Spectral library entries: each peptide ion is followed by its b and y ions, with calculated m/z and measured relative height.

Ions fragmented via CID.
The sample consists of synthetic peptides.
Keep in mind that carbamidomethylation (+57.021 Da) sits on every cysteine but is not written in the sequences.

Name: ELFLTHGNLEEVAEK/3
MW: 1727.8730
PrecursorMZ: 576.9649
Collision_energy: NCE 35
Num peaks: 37
223.634 1 y4++
243.134 2 b2
276.155 1 y2
288.155 1 y5++
347.193 5 y3
352.677 3 y6++
371.200 3 b6++
390.202 1 b3
409.219 6 y7++
446.261 6 y4
456.732 1 b8++
466.240 1 y8++
503.286 1 b4
513.274 1 b9++
563.280 11 y10++
575.304 1 y5
577.796 1 b10++
604.334 1 b5
613.804 100 y11++
642.317 1 b11++
670.346 39 y12++
691.851 1 b12++
704.346 21 y6
727.370 1 b13++
791.891 1 b14++
798.414 1 b7
800.422 1 y14++
817.430 5 y7
912.457 1 b8
931.473 1 y8
988.495 1 y9
1025.542 1 b9
1125.553 1 y10
1154.584 1 b10
1283.627 1 b11
1382.695 1 b12
1453.732 1 b13

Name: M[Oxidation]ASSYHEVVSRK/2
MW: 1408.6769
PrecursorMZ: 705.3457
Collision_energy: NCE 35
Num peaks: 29
219.080 16 b2
303.214 6 y2
306.112 6 b3
347.137 1 b6++
359.216 1 y6++
390.246 45 y3
393.144 3 b4
411.658 1 b7++
427.746 13 y7++
461.192 2 b8++
489.314 68 y4
509.277 6 y8++
552.793 22 y9++
556.207 6 b5
588.383 84 y5
596.309 99 y10++
632.293 82 b11++
693.266 32 b6
717.425 59 y6
822.309 45 b7
854.484 100 y7
921.377 50 b8
1017.548 30 y8
1020.445 45 b9
1104.580 32 y9
1107.478 5 b10
1191.612 23 y10
1262.649 5 y11
1263.579 6 b11

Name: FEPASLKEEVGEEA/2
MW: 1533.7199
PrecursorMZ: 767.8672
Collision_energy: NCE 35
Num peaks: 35
219.098 1 y2
277.118 3 b2
348.140 1 y3
374.171 1 b3
387.213 2 b7++
405.162 4 y4
445.208 1 b4
451.735 1 b8++
502.251 1 y9++
504.230 4 y5
516.256 1 b9++
532.240 3 b5
565.790 1 b10++
581.285 1 y11++
594.301 1 b11++
629.812 100 y12++
633.273 1 y6
645.324 4 b6
658.822 5 b12++
694.333 1 y13++
723.343 21 b13++
762.315 1 y7
773.419 1 b7
890.410 6 y8
902.462 1 b8
1003.494 4 y9
1031.504 5 b9
1090.526 5 y10
1130.573 13 b10
1161.563 1 y11
1187.594 1 b11
1258.616 11 y12
1316.637 7 b12
1387.659 1 y13
1445.679 1 b13

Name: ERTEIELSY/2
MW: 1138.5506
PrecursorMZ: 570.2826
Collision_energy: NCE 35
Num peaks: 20
182.081 35 y1
269.113 68 y2
286.151 3 b2
315.166 1 b5++
379.688 2 b6++
382.197 21 y3
387.199 1 b3
436.230 11 b7++
479.746 81 b8++
505.761 1 y8++
511.240 19 y4
516.241 5 b4
624.324 3 y5
629.325 31 b5
753.367 1 y6
758.368 33 b6
854.414 7 y7
871.452 100 b7
958.484 76 b8
1010.515 1 y8

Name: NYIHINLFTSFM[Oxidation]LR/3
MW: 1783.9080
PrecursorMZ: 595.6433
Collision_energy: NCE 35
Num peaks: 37
175.119 4 y1
264.632 1 b4++
278.114 14 b2
288.203 10 y2
291.657 2 y4++
321.174 1 b5++
335.173 10 y5++
378.195 3 b6++
385.697 28 y6++
391.198 12 b3
435.238 32 y3
459.231 23 y7++
508.272 55 b8++
515.773 7 y8++
528.257 5 b4
558.795 74 b9++
572.795 9 y9++
582.307 41 y4
602.311 3 b10++
629.337 5 y10++
641.341 2 b5
669.339 59 y5
675.846 10 b11++
697.866 10 y11++
749.363 16 b12++
754.408 42 y12++
755.383 33 b6
770.387 100 y6
805.905 10 b13++
835.940 8 y13++
868.468 34 b7
917.455 11 y7
1015.536 23 b8
1116.584 3 b9
1144.582 1 y9
1203.616 1 b10
1257.666 1 y10

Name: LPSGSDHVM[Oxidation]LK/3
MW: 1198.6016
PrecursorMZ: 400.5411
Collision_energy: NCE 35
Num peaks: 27
130.602 1 y2++
147.113 1 y1
204.120 1 y3++
211.144 11 b2
253.654 1 y4++
260.197 1 y2
298.176 1 b3
322.183 5 y5++
347.661 3 b7++
355.198 1 b4
379.697 10 y6++
407.232 1 y3
423.213 1 y7++
451.724 3 y8++
470.713 2 b9++
495.240 58 y9++
506.301 3 y4
527.255 1 b10++
543.766 100 y10++
557.257 14 b6
643.360 1 y5
694.315 1 b7
758.387 1 y6
845.419 1 y7
902.440 1 y8
940.419 1 b9
989.472 1 y9

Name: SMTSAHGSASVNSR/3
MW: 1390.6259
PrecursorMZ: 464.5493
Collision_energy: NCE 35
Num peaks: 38
175.119 1 y1
188.601 1 y3++
219.080 13 b2
238.135 1 y4++
262.151 1 y2
281.651 2 y5++
308.131 1 b6++
317.169 1 y6++
320.127 2 b3
336.642 1 b7++
360.685 1 y7++
376.194 8 y3
380.158 3 b8++
389.196 2 y8++
407.159 6 b4
415.677 2 b9++
457.726 2 y9++
475.262 3 y4
478.197 1 b5
493.244 3 y10++
508.727 1 b11++
536.760 10 y11++
562.294 5 y5
565.748 1 b12++
587.284 100 y12++
609.264 1 b13++
615.255 1 b6
633.331 2 y6
652.804 3 y13++
672.277 1 b7
720.363 1 y7
759.309 1 b8
777.385 1 y8
830.346 1 b9
914.444 1 y9
917.378 1 b10
1016.447 1 b11
1072.513 1 y11

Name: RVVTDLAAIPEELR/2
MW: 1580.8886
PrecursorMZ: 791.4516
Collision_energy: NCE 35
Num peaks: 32
256.177 1 b2
288.203 15 y2
355.245 2 b3
378.224 1 b7++
414.235 2 y7++
417.246 11 y3
456.293 3 b4
470.285 2 b9++
506.295 2 y9++
546.288 3 y4
571.320 81 b5
583.332 6 b11++
614.333 2 y11++
643.341 21 y5
684.404 12 b6
704.396 6 b13++
713.401 2 y13++
755.441 31 b7
756.425 19 y6
826.478 17 b8
827.462 13 y7
898.499 9 y8
939.562 43 b9
1011.583 100 y9
1036.615 6 b10
1126.610 5 y10
1165.658 16 b11
1227.658 6 y11
1294.700 19 b12
1326.726 7 y12
1407.784 29 b13
1425.795 15 y13